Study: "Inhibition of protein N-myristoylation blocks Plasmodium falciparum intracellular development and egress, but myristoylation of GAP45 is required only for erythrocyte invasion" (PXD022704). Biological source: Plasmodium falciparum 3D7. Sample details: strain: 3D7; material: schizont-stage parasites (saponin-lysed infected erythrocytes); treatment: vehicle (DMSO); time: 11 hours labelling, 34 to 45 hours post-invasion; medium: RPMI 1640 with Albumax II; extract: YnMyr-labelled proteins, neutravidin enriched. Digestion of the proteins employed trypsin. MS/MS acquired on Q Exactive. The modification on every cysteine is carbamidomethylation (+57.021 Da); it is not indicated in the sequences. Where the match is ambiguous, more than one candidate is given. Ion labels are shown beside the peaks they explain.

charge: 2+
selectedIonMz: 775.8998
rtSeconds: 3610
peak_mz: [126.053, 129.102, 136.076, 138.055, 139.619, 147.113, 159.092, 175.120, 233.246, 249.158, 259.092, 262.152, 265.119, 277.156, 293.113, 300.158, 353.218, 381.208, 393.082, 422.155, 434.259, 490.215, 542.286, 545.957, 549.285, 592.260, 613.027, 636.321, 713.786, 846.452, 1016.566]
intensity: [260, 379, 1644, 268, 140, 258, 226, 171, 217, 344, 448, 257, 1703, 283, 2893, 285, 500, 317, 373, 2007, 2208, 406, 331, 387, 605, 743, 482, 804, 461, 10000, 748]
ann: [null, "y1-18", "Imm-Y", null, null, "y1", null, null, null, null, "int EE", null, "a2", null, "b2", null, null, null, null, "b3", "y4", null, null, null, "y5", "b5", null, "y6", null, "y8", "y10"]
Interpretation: YEEIGIPISN(+0.98)STVK
Chance of being right: 99%
PTMs: deamidation on N10; Molecular formula: C69H111N15O25; Precursor error: -1.6 ppm; Intensity explained: 81%; Bond coverage: 9 of 13; From protein: Alpha/beta hydrolase (PF3D7_1306200, Q8IEQ3); Protein positions: 166-179; Measured neutral mass: 1549.785 Da; Residues the ladder does not order: Y1-E2, P7-I8, S11-V13